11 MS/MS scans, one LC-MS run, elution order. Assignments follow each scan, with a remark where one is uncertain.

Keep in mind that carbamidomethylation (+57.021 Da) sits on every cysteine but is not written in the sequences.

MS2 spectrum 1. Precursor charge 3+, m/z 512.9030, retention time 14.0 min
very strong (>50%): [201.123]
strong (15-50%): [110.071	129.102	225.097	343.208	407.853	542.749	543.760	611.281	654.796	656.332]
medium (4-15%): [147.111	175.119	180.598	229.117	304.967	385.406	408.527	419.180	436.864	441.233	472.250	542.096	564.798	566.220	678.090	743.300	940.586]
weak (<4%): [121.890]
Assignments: no ion series assigned
Proposed peptide: unassigned

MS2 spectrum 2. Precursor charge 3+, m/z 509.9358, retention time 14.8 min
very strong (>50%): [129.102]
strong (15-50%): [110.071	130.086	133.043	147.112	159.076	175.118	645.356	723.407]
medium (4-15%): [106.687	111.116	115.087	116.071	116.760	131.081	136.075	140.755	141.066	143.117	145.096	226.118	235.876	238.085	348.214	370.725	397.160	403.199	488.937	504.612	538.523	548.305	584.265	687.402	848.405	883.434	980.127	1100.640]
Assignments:
147.11 → y1
548.31 → y5
645.36 → y6
403.20 → y7(2+)
159.08 → b2
723.41 → b7
883.43 → b8
129.10 → y1-H2O
130.09 → y1-NH3
141.07 → b2-H2O
131.08 → a2
397.16 → int VHC
110.07 → immonium H
133.04 → immonium C(cam)
Proposed peptide: TGTKVVHCPSSNLK [90%]
Mass error: -1.3 ppm | Matched intensity: 66% | Order taken from the database: T1-G2, T3-H7, S10-L13

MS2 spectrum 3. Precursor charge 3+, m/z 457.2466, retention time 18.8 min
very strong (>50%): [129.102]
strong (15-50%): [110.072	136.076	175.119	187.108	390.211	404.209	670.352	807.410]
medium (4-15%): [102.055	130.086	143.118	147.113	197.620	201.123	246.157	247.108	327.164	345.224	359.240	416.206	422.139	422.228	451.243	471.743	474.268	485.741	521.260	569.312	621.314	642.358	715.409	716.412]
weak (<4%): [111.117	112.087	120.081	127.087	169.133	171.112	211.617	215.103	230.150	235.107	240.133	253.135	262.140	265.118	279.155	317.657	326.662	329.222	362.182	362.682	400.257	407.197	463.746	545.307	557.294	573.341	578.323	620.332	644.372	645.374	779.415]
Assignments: no ion series assigned
Proposed peptide: no peptide assigned

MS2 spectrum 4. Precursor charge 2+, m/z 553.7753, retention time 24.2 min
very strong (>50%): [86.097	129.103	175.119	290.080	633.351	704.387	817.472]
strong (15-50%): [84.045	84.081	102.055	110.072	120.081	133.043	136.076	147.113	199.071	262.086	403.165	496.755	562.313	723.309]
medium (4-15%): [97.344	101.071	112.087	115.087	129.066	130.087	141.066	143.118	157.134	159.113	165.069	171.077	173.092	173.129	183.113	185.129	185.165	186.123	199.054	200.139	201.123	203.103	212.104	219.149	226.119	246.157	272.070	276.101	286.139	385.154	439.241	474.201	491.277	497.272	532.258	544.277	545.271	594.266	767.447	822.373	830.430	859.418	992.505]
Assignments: no ion series assigned
Proposed peptide: no confident match

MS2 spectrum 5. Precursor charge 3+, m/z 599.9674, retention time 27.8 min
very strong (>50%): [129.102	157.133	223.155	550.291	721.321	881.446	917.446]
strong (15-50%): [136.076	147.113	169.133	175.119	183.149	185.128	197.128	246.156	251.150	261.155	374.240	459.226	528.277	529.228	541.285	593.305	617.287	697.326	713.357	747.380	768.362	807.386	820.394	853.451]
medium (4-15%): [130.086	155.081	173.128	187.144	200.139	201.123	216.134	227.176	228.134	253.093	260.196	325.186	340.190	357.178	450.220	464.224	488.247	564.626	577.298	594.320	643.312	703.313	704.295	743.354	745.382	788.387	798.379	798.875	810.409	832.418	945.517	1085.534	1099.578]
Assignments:
147.11 → y1
697.33 → y5
810.41 → y6
881.45 → y7
788.39 → b7
917.45 → b8
459.23 → b8(2+)
129.10 → y1-H2O
130.09 → y1-NH3
450.22 → b8-H2O(2+)
136.08 → immonium Y
Proposed peptide: TRAMTLNEAINLYCK [35%] / something else [65%]

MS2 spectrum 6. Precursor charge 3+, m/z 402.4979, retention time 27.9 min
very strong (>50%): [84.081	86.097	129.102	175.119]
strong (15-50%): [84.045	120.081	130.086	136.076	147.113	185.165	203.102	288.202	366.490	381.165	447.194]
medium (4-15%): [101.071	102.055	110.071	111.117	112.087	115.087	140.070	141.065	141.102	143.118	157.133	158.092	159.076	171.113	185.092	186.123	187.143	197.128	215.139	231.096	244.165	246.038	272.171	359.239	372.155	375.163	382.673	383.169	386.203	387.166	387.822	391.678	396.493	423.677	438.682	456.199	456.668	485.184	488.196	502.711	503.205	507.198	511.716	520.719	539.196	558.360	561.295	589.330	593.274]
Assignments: no ion series assigned
Proposed peptide: no confident match

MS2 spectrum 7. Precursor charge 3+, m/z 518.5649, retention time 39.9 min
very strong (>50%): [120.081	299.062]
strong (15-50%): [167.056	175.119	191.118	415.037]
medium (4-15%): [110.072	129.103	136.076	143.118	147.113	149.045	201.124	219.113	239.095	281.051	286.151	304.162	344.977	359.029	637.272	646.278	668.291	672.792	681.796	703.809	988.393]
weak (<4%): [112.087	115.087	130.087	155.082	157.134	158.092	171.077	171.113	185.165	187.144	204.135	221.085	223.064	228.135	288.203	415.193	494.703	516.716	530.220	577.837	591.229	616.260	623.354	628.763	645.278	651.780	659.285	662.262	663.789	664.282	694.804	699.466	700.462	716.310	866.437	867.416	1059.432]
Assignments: no ion series assigned
Proposed peptide: no peptide assigned

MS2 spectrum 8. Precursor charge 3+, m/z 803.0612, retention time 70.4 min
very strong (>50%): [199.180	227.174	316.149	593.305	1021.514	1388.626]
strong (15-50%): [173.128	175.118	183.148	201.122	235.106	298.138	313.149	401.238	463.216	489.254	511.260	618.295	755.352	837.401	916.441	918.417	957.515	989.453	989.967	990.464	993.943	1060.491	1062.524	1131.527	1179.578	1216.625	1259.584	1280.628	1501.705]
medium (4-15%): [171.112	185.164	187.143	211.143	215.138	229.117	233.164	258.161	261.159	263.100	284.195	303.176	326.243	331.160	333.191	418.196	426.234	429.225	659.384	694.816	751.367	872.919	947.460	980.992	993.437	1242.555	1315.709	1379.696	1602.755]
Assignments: no ion series assigned
Proposed peptide: no peptide assigned

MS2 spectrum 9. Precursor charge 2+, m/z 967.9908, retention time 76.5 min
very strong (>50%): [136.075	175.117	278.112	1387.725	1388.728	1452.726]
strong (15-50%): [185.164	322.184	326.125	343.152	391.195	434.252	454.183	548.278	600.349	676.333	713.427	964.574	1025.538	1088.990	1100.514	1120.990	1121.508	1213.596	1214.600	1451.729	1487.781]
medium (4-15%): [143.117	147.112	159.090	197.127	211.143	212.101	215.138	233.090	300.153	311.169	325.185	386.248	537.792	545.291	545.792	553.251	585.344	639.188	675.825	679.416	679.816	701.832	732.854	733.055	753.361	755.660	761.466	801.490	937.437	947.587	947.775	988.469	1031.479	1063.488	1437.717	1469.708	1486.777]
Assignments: no ion series assigned
Proposed peptide: not identified

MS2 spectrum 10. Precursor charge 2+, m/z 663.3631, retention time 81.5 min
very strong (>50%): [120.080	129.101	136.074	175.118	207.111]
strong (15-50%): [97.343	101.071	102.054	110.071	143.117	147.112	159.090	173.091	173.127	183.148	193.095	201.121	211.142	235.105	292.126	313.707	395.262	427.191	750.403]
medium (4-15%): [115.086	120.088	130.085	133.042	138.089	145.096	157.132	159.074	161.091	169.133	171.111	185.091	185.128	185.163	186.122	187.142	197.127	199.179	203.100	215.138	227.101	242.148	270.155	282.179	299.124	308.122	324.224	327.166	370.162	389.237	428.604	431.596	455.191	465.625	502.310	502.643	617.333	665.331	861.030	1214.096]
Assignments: no ion series assigned
Proposed peptide: no confident match

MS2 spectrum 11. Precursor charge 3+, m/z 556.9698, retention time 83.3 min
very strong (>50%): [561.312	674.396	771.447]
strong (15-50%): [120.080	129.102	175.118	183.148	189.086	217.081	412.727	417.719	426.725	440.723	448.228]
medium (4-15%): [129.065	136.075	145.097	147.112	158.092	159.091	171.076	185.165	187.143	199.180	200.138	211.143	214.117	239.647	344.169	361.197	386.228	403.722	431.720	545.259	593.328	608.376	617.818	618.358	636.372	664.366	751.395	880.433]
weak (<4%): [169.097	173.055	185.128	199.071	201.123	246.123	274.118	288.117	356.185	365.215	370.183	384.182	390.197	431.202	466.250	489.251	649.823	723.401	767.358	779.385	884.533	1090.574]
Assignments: no ion series assigned
Proposed peptide: no confident match

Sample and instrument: The biological material was derived from Moorella thermoacetica ATCC 39073. The study asks how sporulation temperature affects the structure and protein composition of Moorella thermoacetica spores. Spores were produced at the optimal (55 °C) or low-limit (45 °C) temperature, and total spore protein extracts were compared by label-free shotgun proteomics on three biological replicates per temperature. Conditions of this sample: strain: ATCC 39073; material: spores; treatment: sporulation at 55 °C; medium: meat liver agar; extract: total spore protein extract. Digestion: trypsin. Measured on Exactive Plus (HCD).